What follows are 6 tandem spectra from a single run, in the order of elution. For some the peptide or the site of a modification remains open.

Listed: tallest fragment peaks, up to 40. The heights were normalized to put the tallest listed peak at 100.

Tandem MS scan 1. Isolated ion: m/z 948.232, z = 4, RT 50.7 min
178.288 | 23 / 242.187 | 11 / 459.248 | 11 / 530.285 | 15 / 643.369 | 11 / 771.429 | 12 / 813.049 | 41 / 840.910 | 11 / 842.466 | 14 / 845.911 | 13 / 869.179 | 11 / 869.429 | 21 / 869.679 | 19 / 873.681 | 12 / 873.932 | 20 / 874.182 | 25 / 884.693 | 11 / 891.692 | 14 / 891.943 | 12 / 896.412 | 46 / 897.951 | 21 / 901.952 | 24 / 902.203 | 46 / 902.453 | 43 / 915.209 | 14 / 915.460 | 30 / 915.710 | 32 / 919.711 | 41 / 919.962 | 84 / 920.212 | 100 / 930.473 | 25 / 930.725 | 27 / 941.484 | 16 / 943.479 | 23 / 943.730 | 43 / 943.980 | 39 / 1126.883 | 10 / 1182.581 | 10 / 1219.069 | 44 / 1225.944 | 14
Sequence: unassigned

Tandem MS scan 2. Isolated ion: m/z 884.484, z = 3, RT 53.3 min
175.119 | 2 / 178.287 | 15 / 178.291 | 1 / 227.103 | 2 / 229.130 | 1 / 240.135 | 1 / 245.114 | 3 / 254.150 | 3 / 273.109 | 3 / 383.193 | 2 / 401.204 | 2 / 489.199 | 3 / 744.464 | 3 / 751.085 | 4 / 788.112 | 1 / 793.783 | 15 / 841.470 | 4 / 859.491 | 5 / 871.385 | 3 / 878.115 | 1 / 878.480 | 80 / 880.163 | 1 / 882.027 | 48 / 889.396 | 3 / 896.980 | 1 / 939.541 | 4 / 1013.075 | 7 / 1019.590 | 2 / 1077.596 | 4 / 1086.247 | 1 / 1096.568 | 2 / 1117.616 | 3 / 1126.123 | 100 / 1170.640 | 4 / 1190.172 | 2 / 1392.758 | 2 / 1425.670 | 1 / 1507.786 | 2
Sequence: E[+14.0157]EKPEFDPILLRPVDDLE[+14.0157]LTVR
P(correct): 20%
Alternatives: EE[+14.0157]KPEFDPILLRPVDDLE[+14.0157]LTVR (20%)
What each peak is, assuming the first: 175.119 [y1] | 744.464 [y6] | 859.491 [y7] | 1170.640 [y10] | 882.027 [y15++] | 939.541 [y16++] | 1013.075 [y17++] | 1077.596 [y18++] | 1126.123 [y19++] | 751.085 [y19+++] | 1190.172 [y20++] | 793.783 [y20+++] | 273.109 [b2] | 401.204 [b3] | 889.396 [b7] | 896.980 [b15++] | 1117.616 [y19-NH3++] | 383.193 [b3-H2O] | 871.385 [b7-H2O] | 245.114 [a2] | 878.480 [parent-H2O+++] | 227.103 [int PE] | 489.199 [int PEFD]

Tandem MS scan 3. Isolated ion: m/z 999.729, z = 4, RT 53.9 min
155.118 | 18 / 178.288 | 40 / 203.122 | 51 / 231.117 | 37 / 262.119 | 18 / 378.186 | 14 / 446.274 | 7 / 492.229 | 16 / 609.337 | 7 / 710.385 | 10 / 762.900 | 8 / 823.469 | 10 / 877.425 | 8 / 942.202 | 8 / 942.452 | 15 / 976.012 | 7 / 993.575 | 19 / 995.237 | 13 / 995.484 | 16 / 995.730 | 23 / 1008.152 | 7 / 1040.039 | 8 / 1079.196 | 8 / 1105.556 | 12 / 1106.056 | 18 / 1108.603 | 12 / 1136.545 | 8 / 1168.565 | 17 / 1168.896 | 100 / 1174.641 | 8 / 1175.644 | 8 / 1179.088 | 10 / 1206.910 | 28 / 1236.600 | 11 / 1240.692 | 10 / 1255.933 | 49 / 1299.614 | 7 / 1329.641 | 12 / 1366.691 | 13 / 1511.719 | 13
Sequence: VMFNPGDTITSHDGWQMQVEEVKEEN[+0.9840]GLLTYIGTR
P(correct): 90%
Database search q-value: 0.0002
What each peak is: 446.274 [y4] | 609.337 [y5] | 710.385 [y6] | 823.469 [y7] | 993.575 [y9] | 1108.603 [y10] | 1366.691 [y12] | 976.012 [y17++] | 1040.039 [y18++] | 1105.556 [y19++] | 1079.196 [y28+++] | 1136.545 [y30+++] | 1168.896 [y31+++] | 1206.910 [y32+++] | 1255.933 [y33+++] | 942.202 [y33++++] | 1299.614 [y34+++] | 231.117 [b2] | 378.186 [b3] | 492.229 [b4] | 203.122 [a2] | 262.119 [int FN] | 942.452 [y33++++ isotope] | 1106.056 [y19++ isotope]

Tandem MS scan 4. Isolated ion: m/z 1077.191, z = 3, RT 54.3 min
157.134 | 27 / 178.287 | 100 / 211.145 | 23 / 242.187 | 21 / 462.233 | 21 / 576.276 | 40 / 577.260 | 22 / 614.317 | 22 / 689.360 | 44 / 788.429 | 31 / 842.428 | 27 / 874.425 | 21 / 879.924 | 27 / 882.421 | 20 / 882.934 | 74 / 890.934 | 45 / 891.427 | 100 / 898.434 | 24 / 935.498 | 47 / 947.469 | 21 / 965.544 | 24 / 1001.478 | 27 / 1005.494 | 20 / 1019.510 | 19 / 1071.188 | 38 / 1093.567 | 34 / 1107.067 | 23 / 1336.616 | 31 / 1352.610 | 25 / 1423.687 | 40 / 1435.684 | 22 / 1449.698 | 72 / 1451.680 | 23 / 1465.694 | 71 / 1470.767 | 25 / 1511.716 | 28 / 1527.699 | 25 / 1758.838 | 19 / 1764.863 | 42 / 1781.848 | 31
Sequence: DIKEQEVYM[+15.9949]GE[+14.0157]IPLMTDNGTFVINGTER
P(correct): 30%
Alternatives: DIKEQEVYMGE[+14.0157]IPLM[+15.9949]TDNGTFVINGTER (10%)
What each peak is, assuming the first: 462.233 [y4] | 576.276 [y5] | 689.360 [y6] | 788.429 [y7] | 935.498 [y8] | 1093.567 [y10] | 1423.687 [y13] | 1764.863 [y16] | 882.934 [y16++] | 614.317 [b5] | 842.428 [b7] | 1005.494 [b8] | 1352.610 [b11] | 1465.694 [b12] | 874.425 [y16-NH3++] | 1071.188 [parent-H2O+++] | 211.145 [int IP] | 242.187 [int IK]

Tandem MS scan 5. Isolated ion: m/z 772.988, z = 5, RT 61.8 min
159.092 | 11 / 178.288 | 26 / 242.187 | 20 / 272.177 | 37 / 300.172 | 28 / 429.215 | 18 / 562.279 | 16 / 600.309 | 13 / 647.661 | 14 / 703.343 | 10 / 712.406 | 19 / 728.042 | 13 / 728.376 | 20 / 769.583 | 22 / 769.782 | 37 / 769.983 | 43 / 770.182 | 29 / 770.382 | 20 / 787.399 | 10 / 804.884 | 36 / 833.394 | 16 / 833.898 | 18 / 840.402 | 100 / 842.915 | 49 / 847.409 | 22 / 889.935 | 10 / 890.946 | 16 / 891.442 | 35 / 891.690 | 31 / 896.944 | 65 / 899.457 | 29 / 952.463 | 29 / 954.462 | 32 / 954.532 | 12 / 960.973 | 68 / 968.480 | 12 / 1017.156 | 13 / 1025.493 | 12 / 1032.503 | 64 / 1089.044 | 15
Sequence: WLELGLTDEEKQNQLE[+14.0157]QLAEQYDELKHE[+14.0157]FEK
P(correct): 20%
Alternatives: WLELGLTDEEKQNQLE[+14.0157]QLAEQYDELKHEFE[+14.0157]K (20%)
What each peak is, assuming the first: 703.343 [y5] | 804.884 [y12++] | 840.402 [y13++] | 896.944 [y14++] | 960.973 [y15++] | 1032.503 [y16++] | 1089.044 [y17++] | 300.172 [b2] | 429.215 [b3] | 712.406 [b6] | 842.915 [b14++] | 899.457 [b15++] | 952.463 [y15-NH3++] | 890.946 [b15-NH3++] | 272.177 [a2] | 769.583 [parent-NH3^5] | 242.187 [int LK] | 159.092 [imm. W] | 769.782 [parent-NH3^5 isotope] | 769.983 [parent-NH3^5 2nd isotope] | 770.182 [parent-NH3^5 3rd isotope]

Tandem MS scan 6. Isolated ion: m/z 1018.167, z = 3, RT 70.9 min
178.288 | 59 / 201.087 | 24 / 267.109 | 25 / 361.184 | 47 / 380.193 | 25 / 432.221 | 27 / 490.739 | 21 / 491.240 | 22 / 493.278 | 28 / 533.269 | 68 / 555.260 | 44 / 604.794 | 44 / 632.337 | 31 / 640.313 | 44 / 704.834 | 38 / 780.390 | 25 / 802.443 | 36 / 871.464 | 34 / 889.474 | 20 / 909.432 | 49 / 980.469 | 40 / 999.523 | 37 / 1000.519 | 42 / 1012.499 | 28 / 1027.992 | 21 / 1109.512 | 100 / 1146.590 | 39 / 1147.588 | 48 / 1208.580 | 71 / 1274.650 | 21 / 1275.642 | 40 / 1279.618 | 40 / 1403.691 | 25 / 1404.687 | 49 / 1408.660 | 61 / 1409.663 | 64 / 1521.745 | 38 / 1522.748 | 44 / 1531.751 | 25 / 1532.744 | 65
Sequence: HEIISEAEAEVAEIQEQFQS[-18.0106]GLVTAGER
P(correct): 85%
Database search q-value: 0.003
What each peak is: 361.184 [y3] | 432.221 [y4] | 533.269 [y5] | 632.337 [y6] | 802.443 [y8] | 871.464 [y9] | 999.523 [y10] | 1146.590 [y11] | 1274.650 [y12] | 1403.691 [y13] | 1531.751 [y14] | 267.109 [b2] | 380.193 [b3] | 493.278 [b4] | 780.390 [b7] | 909.432 [b8] | 980.469 [b9] | 490.739 [b9++] | 1109.512 [b10] | 555.260 [b10++] | 1208.580 [b11] | 604.794 [b11++] | 1279.618 [b12] | 640.313 [b12++] | 1408.660 [b13] | 704.834 [b13++] | 1521.745 [b14] | 1012.499 [parent-NH3+++] | 201.087 [int EA] | 491.240 [b9++ isotope] | 1000.519 [y10 isotope] | 1147.588 [y11 isotope] | 1409.663 [b13 isotope] | 1522.748 [b14 isotope]

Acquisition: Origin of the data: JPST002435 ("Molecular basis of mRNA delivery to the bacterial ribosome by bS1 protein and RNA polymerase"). Species of origin: Escherichia coli. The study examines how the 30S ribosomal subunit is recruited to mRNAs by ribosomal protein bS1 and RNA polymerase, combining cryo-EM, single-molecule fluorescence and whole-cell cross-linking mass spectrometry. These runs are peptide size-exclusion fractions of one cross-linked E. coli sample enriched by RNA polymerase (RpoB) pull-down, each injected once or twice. Recorded for this sample: fraction: peptide SEC fraction 6. The protein sample was treated with trypsin for digestion. Peptides were fragmented with HCD and the spectra were recorded on Orbitrap Fusion Lumos.